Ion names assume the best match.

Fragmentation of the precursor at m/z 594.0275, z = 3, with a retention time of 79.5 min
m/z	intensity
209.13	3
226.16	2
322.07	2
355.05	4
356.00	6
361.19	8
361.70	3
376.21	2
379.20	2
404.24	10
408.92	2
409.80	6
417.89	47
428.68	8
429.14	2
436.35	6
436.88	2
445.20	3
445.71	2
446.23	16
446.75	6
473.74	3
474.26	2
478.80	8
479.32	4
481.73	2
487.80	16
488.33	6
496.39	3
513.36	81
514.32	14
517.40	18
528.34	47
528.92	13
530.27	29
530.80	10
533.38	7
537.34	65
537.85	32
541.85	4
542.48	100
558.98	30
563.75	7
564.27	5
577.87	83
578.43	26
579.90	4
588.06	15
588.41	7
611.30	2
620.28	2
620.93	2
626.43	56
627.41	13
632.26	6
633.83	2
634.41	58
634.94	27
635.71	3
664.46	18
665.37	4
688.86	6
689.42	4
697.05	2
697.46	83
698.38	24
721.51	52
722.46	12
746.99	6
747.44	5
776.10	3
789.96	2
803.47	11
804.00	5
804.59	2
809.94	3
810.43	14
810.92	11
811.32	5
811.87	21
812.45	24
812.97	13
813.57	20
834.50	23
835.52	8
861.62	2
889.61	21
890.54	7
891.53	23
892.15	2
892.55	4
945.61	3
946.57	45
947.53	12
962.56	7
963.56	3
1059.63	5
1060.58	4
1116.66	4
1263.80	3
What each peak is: y4 = 513.36 | y5 = 626.43 | y6 = 697.46 | y7 = 834.50 | y7^2 = 417.89 | y8 = 891.53 | y8^2 = 446.23 | y9 = 962.56 | y10 = 1059.63 | y10^2 = 530.27 | y11 = 1116.66 | y11^2 = 558.98 | y12 = 1263.80 | y13^2 = 688.86 | b1 = 404.24 | b2 = 517.40 | b3 = 664.46 | b4 = 721.51 | b6 = 889.61 | b7 = 946.57 | b8^2 = 542.48 | b9^2 = 577.87 | b10^2 = 634.41 | b12^2 = 746.99 | b13^2 = 803.47 | parent-H2O^3 = 588.06 | y4 13C = 514.32 | y5 13C = 627.41 | b3 13C = 665.37 | y6 13C = 698.38 | b4 13C = 722.46 | y7 13C = 835.52 | b6 13C = 890.54 | b7 13C = 947.53 | y9 13C = 963.56 | y10 13C = 1060.58
Best match: (tmtpro)-VIFGPAGHALPQLR (good, 90%)
Modifications: a TMTpro tag on the N-terminus; Elemental formula: C77[13C]7H135N21[15N]2O19; Monoisotopic mass: 1779.0480 Da; Cleavages seen: 12 of 13; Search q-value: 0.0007

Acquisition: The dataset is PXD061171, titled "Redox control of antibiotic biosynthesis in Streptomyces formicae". The sample comes from Streptomyces formicae. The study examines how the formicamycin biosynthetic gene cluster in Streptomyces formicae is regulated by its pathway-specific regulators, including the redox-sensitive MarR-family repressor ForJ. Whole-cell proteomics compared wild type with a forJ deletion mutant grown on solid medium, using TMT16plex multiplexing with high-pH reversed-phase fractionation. Conditions of this sample: material: whole-cell biomass; medium: SFM agar; time: 5 days growth. Enzyme used for proteolysis: trypsin. Peptides were fragmented with CID and the spectra were recorded on Orbitrap Eclipse. Expect fragment mass errors of up to 0.5 m/z.